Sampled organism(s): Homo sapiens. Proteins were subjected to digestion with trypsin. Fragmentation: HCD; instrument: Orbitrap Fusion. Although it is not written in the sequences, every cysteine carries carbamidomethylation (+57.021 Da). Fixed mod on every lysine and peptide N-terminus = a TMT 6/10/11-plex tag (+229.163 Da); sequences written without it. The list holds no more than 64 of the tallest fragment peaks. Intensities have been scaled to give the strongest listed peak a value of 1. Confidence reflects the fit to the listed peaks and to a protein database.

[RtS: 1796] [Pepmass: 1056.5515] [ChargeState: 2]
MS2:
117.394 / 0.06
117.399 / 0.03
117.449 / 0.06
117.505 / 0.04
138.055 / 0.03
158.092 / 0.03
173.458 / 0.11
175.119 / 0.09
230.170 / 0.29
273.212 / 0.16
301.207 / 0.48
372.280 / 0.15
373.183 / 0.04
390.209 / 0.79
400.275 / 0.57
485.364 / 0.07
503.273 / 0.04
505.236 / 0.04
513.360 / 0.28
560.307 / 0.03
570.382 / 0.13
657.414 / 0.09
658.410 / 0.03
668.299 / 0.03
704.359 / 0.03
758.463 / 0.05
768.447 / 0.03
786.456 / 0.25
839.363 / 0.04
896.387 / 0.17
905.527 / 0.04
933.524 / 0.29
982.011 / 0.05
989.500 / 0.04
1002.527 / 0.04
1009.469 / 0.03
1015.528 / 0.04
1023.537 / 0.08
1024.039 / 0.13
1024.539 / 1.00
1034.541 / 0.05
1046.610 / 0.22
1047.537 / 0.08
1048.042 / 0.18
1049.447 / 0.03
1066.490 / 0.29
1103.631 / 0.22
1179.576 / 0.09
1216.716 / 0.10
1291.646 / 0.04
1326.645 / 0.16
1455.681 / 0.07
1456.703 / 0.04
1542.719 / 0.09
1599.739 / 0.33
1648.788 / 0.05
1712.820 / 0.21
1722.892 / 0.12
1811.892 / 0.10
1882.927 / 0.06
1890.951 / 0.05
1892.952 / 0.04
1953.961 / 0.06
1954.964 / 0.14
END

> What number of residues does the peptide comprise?
19 residues in total.

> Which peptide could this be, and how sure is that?
AVIGSEFIGIGGNYDGTGR
Conf.: confident, 99%

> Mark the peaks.
390.209 = y4; 400.275 = b2; 301.207 = b1; 1599.739 = y16; 933.524 = b7; 230.170 = intact tag; 1066.490 = y11; 513.360 = b3; 786.456 = b6; 1046.610 = b8; 1103.631 = b9; 1712.820 = y17; 1048.042 = precursor-NH3^2; 896.387 = y9; 273.212 = a1; 1326.645 = y13; 372.280 = a2; 570.382 = b4; 1722.892 = b15; 1811.892 = y18; 1216.716 = b10; 1179.576 = y12; 175.119 = y1; 1542.719 = y15; 657.414 = b5; 1047.537 = precursor-H2O^2; 1455.681 = y14; 485.364 = a3; 758.463 = a6; 905.527 = a7; 373.183 = y4-NH3; 505.236 = y5; 839.363 = y8; 1009.469 = y10; 158.092 = y1-NH3; 768.447 = b6-H2O; 668.299 = y6

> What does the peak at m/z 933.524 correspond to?
The peak at m/z 933.524 is b7: the first 7 residues (AVIGSEF), charge 1+.